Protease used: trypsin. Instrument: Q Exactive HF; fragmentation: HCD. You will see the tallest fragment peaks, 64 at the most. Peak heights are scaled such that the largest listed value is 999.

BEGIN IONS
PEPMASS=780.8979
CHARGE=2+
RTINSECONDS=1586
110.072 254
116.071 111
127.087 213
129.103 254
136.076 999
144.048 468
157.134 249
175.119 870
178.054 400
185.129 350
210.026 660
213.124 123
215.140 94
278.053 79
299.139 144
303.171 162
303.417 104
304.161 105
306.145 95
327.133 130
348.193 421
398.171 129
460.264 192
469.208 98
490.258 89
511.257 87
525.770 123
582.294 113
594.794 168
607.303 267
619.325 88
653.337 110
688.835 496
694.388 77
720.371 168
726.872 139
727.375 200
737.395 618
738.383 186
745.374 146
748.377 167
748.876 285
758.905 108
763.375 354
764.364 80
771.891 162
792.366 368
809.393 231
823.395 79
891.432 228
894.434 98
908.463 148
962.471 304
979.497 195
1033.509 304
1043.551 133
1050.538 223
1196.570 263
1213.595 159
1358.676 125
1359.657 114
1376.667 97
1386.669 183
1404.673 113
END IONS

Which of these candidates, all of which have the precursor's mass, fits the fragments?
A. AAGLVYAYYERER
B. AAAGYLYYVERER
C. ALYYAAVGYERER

Option C: ALYYAAVGYERER.

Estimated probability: 0.99
Assignments:
136.076: immonium Y
175.119: y1
688.835: y11++
348.193: b3
792.366: y6-NH3
185.129: b2
962.471: y8-NH3
1033.509: y9-NH3
607.303: y10++
1196.570: y10-NH3
157.134: a2
809.393: y6
891.432: y7-NH3
1050.538: y9
979.497: y8
460.264: y3
1386.669: b12
771.891: p-H2O++
1213.595: y10
908.463: y7
745.374: y12++
299.139: internal YY-CO
327.133: internal YY
398.171: internal YYA
1358.676: a12
525.770: y9++
582.294: b5
653.337: b6
304.161: y2
469.208: internal YYAA
1376.667: y11
306.145: internal YAA
490.258: y8++
511.257: b4